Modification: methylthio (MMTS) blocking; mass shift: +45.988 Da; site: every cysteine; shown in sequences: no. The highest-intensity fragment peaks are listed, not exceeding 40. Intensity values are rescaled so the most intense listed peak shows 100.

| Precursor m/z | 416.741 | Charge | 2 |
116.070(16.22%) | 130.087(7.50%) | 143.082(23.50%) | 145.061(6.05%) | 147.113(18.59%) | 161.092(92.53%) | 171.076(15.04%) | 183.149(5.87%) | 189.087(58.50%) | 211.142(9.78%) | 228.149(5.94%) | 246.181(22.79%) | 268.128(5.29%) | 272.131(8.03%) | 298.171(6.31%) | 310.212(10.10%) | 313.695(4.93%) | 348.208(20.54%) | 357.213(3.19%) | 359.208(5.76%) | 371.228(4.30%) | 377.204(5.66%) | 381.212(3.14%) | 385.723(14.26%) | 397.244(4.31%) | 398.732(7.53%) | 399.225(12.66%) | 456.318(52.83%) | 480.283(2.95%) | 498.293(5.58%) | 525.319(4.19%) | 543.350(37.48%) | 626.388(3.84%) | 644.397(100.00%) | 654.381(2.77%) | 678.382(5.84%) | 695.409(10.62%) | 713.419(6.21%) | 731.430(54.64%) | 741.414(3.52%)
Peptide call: TSTSPIVK - very likely
Modified residues: none; Theoretical neutral mass: 831.4702 Da; Explained intensity: 76%; Order taken from the database: P5-I6
Interpreted peaks: 147.113: y1 +K | 246.181: y2 +V | 456.318: y4 +PI | 543.350: y5 +S | 644.397: y6 +T | 731.430: y7 +S | 189.087: b2 +TS | 130.087: y1-17 | 626.388: y6-18 | 313.695: y6-18^2 | 713.419: y7-18 | 357.213: y7-18^2 | 171.076: b2-18 | 161.092: a2 | 183.149: internal-PI-28 | 211.142: internal-PI | 310.212: internal-PIV | 397.244: internal-SPIV | 399.225: internal-TSPI

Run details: The digestion used trypsin. Acquisition instrument: LTQ Orbitrap Elite.